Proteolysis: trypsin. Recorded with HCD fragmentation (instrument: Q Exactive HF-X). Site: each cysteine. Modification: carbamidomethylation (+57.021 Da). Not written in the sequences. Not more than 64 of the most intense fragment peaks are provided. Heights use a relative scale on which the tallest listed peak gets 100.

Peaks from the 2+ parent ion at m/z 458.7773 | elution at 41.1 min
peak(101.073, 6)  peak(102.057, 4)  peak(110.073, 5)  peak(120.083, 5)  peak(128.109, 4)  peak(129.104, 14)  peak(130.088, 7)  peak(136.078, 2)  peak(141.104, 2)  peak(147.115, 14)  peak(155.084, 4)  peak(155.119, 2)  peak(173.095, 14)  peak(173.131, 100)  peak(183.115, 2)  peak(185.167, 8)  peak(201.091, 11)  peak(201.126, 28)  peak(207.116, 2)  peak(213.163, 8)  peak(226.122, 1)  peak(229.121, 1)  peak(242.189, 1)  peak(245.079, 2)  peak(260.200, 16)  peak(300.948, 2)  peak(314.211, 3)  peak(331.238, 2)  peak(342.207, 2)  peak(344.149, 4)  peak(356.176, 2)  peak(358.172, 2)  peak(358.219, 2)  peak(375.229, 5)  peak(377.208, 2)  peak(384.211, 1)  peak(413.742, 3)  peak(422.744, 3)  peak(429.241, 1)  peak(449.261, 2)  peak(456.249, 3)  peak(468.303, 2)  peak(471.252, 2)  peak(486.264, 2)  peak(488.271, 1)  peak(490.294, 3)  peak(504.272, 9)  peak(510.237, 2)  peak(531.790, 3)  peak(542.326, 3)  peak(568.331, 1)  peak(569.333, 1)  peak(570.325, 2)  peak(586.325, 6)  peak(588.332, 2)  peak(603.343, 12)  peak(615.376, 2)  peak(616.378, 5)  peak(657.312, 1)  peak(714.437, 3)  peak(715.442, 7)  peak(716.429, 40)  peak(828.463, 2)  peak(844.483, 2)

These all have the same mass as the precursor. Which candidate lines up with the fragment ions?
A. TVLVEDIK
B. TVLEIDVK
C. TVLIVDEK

Answer: A

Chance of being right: 0.99
Fragment assignments:
102.057	imm. E
129.104	y1-H2O
130.088	y1-NH3
147.115	y1
173.131	a2
183.115	b2-H2O
185.167	int VL-CO
201.126	b2
213.163	int VL
229.121	int VE
242.189	y2-H2O
245.079	int ED
260.200	y2
314.211	b3
342.207	int LVE
344.149	int VED
375.229	y3
486.264	y4-H2O
504.272	y4
542.326	b5
603.343	y5
716.429	y6